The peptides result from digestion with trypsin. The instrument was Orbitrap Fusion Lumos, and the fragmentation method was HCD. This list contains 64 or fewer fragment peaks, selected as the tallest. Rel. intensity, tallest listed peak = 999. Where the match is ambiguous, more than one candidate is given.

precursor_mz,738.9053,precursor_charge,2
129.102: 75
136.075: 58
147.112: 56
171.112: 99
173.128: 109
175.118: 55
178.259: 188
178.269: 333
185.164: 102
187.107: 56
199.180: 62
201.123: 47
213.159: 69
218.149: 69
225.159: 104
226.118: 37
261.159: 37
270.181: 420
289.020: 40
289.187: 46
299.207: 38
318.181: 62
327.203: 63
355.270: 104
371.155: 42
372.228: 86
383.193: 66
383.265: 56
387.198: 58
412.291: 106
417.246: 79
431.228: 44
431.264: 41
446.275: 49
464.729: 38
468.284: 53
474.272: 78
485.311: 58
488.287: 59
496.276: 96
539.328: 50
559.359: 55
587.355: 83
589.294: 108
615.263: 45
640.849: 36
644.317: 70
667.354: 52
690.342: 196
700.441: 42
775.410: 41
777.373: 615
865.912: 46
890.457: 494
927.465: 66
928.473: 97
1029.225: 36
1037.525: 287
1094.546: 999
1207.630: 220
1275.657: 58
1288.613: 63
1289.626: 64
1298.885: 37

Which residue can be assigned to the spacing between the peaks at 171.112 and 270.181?
Between the peaks lies a gap of 99.069, matching valine (V), for which the residue mass is 99.068.

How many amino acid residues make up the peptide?
Number of residues: 15.

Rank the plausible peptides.
LGVLGFLSTGDQAAK
Estimated confidence: 99%

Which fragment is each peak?
- y1-H2O, 129.10
- y1, 147.11
- b2, 171.11
- VL-CO internal, 185.16
- y2-NH3, 201.12
- VL internal, 213.16
- y2, 218.15
- FL internal, 261.16
- b3, 270.18
- y3, 289.19
- LGF internal, 318.18
- GVLG internal, 327.20
- a4, 355.27
- b4, 383.27
- y4, 417.25
- LGFL internal, 431.26
- a6, 559.36
- b6, 587.36
- y6, 589.29
- y7, 690.34
- b7, 700.44
- y8, 777.37
- y9, 890.46
- y10, 1037.53
- y11, 1094.55
- y12, 1207.63

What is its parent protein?
Neuroligin 2 (NLGN2, A0A2I3M7Z8, Papio anubis), residues 217 to 231; the same sequence is also encoded elsewhere (other genes: 1).

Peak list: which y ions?
y1, y2, y3, y4, y6, y7, y8, y9, y10, y11 and y12.